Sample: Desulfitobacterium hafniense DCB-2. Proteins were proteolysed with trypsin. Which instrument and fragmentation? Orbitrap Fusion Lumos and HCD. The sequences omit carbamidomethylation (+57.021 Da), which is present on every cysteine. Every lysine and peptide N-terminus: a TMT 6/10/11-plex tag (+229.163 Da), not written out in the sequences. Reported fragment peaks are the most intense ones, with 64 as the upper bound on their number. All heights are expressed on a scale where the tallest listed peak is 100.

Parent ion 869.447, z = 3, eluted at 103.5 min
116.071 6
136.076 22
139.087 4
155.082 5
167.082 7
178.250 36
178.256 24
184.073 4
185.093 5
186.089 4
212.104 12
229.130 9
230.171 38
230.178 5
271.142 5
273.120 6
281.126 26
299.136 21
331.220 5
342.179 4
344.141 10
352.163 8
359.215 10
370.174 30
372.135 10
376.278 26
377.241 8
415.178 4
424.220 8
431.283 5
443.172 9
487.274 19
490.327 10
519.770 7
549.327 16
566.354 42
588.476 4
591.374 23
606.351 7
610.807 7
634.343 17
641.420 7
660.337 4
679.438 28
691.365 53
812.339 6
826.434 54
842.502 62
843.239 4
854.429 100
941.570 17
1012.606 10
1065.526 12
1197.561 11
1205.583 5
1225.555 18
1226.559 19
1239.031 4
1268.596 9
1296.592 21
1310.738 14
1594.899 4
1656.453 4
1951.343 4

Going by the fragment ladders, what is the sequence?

The precursor ion (m/z 869.447, charge 3+) has a neutral mass of 2605.319 Da.

y series, C-terminal residue first, counted from water plus a proton (19.018):
y1 376.278: +357.260 = K(+229.16)
y2 566.354: +190.076 = W(+3.99)
y3 679.438: +113.084 = L/I
y4 842.502: +163.064 = Y
y5 941.570: +99.068 = V
y6 1012.606: +71.036 = A
y(n) 1310.738: +298.132 = an unread stretch
Step from the last y ion to MH+: 1295.59 = an unread stretch

Start at 1.007 (a proton) and follow the b series from the N-terminus:
b1 359.215: +358.208 = E with the terminal +229.16
b2 487.274: +128.059 = Q
b3 634.343: +147.069 = F
b4 691.365: +57.022 = G
b5 854.429: +163.064 = Y
b(n) 1065.526: +211.097 = a gap consistent with N + P
b(n) 1225.555: +160.029 = C(+57.02)
b(n) 1296.592: +71.037 = A

Sequence with mass gaps: EQFGY[gap 211.097]CA[gap 298.132]AVYLW(+3.99)K. Mass does not tell L from I, so L stands for either.

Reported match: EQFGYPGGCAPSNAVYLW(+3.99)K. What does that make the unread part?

211.097 Da is PGG, whose residues add up to 211.096.
298.132 Da is PSN, whose residues add up to 298.128.
Total: 2605.304 Da calculated, 2605.319 Da from the precursor.

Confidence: highly likely, 90%
What each peak is: y1+ at 376.28; y2+ at 566.35; y3+ at 679.44; y4+ at 842.50; y5+ at 941.57; y6+ at 1012.61; y9+ at 1310.74; b1+ at 359.22; b2+ at 487.27; b3+ at 634.34; b4+ at 691.37; b5+ at 854.43; b8+ at 1065.53; b9+ at 1225.56; b10+ at 1296.59; y2-NH3+ at 549.33; a1+ at 331.22; a3+ at 606.35; a5+ at 826.43; a9+ at 1197.56; a10+ at 1268.60; internal PG at 155.08; internal PS-H2O at 167.08; internal PS at 185.09; internal NA at 186.09; internal PGG at 212.10; internal SNA at 273.12; internal PSN-H2O at 281.13; internal PSN at 299.14; internal APSN at 370.17; internal PGGC at 372.14; internal PGGCA at 443.17; imm Y at 136.08; intact tag at 230.17; b9+ 13C at 1226.56